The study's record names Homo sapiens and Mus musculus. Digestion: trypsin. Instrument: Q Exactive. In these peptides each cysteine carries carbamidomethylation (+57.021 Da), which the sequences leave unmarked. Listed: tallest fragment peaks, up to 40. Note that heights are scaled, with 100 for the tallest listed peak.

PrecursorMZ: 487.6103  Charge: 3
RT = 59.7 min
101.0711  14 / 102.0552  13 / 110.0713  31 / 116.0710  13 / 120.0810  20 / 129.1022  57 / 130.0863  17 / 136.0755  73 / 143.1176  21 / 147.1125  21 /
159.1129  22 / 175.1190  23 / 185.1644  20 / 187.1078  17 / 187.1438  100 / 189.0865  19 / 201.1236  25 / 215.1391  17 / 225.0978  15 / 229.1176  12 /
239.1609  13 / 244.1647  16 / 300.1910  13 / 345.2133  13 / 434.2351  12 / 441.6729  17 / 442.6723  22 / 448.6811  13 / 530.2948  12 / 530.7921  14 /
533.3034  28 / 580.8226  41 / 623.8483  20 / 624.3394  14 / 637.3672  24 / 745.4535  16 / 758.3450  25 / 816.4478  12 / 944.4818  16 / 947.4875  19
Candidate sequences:
1. TISVIMKNQTPTK 0.99
Chemical formula: C63H113N17O20S; Monoisotopic mass: 1459.8069 Da; Matched intensity: 36%; Cleavages seen: 6 of 12; Protein: Sulfide:quinone oxidoreductase, mitochondrial (SQOR, Q9Y6N5); Taxon: Homo sapiens; Residues the ladder does not order: T1-I2, S3-V4, K7-T10, P11-T12
Matched peaks:
101.0711  14 [immonium Q] / 102.0552  13 [?] / 110.0713  31 [?] / 116.0710  13 [y2-NH3++] / 120.0810  20 [?] / 129.1022  57 [y1-H2O] / 130.0863  17 [y1-NH3] / 136.0755  73 [?] / 143.1176  21 [?] / 147.1125  21 [y1] /
159.1129  22 [?] / 175.1190  23 [?] / 185.1644  20 [?] / 187.1078  17 [?] / 187.1438  100 [a2] / 189.0865  19 [?] / 201.1236  25 [?] / 215.1391  17 [b2] / 225.0978  15 [?] / 229.1176  12 [?] /
239.1609  13 [?] / 244.1647  16 [?] / 300.1910  13 [internal-ISV] / 345.2133  13 [y3] / 434.2351  12 [?] / 441.6729  17 [?] / 442.6723  22 [?] / 448.6811  13 [?] / 530.2948  12 [?] / 530.7921  14 [y9++] /
533.3034  28 [?] / 580.8226  41 [?] / 623.8483  20 [y11++] / 624.3394  14 [?] / 637.3672  24 [?] / 745.4535  16 [?] / 758.3450  25 [?] / 816.4478  12 [y7] / 944.4818  16 [?] / 947.4875  19 [y8]